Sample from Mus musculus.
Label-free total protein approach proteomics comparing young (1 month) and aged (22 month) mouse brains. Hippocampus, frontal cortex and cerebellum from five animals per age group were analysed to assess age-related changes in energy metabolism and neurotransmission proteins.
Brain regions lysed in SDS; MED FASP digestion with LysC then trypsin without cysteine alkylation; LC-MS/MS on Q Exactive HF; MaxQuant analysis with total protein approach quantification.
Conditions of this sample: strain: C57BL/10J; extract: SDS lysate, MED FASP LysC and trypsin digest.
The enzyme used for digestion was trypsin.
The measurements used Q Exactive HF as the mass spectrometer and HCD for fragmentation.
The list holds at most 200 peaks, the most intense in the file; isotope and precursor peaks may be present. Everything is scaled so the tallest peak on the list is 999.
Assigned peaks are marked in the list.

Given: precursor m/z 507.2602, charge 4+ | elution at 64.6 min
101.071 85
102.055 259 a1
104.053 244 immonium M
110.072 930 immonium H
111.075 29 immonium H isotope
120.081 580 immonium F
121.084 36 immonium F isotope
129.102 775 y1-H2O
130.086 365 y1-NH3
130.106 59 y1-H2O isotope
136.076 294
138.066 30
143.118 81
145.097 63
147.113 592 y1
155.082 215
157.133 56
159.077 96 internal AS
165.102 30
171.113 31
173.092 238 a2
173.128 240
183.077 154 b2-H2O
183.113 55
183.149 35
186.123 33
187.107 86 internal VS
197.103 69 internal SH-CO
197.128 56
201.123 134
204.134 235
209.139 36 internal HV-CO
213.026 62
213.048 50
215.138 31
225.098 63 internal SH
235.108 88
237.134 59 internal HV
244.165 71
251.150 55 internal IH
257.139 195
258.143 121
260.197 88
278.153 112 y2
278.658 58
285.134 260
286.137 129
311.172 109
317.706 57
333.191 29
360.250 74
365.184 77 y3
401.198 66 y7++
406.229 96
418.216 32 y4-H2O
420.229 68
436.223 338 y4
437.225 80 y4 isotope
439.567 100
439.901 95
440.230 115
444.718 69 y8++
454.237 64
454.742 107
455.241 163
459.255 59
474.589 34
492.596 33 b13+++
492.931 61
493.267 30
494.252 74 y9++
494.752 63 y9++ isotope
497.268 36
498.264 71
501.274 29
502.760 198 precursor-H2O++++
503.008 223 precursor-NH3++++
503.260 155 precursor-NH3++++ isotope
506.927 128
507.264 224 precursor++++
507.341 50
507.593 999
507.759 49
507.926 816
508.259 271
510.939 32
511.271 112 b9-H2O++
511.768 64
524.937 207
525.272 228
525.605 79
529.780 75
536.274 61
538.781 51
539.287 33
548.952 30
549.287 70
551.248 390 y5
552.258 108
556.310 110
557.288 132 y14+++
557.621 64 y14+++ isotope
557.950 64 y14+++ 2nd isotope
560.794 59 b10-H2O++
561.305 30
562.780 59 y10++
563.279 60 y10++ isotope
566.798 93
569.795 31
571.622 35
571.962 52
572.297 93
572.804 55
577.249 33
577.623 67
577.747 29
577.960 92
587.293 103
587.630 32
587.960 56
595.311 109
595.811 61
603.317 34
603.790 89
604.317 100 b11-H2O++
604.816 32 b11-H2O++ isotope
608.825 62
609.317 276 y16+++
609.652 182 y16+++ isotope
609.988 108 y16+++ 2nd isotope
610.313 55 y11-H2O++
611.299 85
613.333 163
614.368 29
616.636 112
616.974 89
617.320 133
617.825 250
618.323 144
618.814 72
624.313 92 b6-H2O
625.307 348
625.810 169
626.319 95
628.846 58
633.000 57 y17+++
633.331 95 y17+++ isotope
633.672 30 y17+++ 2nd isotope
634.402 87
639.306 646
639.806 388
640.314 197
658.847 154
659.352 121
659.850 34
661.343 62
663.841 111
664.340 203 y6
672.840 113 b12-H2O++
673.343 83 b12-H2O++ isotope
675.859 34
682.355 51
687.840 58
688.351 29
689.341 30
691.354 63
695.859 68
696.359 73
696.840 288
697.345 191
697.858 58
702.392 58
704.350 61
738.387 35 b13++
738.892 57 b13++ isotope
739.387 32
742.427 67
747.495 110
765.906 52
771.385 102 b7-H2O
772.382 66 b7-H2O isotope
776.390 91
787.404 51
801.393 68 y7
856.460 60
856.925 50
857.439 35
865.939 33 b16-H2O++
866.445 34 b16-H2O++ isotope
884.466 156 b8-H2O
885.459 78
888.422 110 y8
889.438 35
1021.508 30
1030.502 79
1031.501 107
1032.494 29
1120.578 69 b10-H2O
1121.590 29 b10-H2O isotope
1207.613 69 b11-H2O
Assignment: EAGVERFIHVSHLN[Deamidated]ASMK (very high)
Mods: deamidation on N14
Elemental formula: C88H140N26O27S
Theoretical neutral mass: 2025.0102 Da
Error: +0.7 ppm
Explained intensity: 40%
Backbone bonds with an ion: 13 of 17
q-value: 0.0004
Protein's organism: Mus musculus
Observed mass: 2025.012 Da